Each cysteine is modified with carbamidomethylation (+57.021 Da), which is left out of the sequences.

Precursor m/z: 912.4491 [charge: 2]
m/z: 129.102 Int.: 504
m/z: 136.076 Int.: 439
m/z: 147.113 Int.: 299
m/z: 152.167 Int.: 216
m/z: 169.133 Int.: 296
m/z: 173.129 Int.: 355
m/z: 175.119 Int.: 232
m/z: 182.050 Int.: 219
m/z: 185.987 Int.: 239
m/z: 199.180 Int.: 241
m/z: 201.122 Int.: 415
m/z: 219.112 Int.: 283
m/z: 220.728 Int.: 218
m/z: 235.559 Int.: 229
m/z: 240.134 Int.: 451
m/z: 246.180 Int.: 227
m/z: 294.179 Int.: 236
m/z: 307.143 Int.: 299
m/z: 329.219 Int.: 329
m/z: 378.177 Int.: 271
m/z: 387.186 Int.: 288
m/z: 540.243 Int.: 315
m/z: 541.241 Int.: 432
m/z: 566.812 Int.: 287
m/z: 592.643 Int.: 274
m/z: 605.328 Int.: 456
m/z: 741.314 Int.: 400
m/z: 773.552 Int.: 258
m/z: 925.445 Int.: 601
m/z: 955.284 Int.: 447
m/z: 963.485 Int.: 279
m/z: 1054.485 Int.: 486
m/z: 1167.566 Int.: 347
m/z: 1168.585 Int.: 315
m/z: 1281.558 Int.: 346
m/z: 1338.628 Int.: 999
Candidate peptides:
- VTGVEGNLEALAEYACK	98%
Formula: C78H126N20O28S
Precursor mass error: +3.6 ppm
Source protein: Alpha-catulin (Ctnnal1, O88327)
Position in protein: 422-438
Precursor neutral mass: 1822.884 Da
Peak labels: 147.113 y1, 307.143 y2, 378.177 y3, 541.241 y4, 741.314 y6, 925.445 y8, 1054.485 y9, 1167.566 y10, 1338.628 y12, 201.122 b2, 129.102 y1-H2O, 240.134 b3-H2O, 173.129 a2, 387.186 internal TGVE, 136.076 immonium Y

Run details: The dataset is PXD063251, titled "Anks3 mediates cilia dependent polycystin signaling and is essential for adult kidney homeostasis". The sample material stems from Mus musculus. The study asks how Anks3 mediates cilia-dependent polycystin signaling in the kidney. Anks3 was immunoprecipitated from primary kidney cell cultures of an inducible Pkd1 conditional mouse line, with (Pkd1 knockout) or without (wild type) in vitro doxycycline induction, three mice each. The Anks3 interactors and phosphorylation changes were compared by label-free proteomics. Conditions of this sample: strain: Pkd1 flox/flox; Pax8rtTA; TetOCre; material: primary kidney cell culture; extract: anti-Anks3 immunoprecipitate, 75 kDa gel band. The sample was digested using trypsin. The instrument in this experiment was Q Exactive Plus.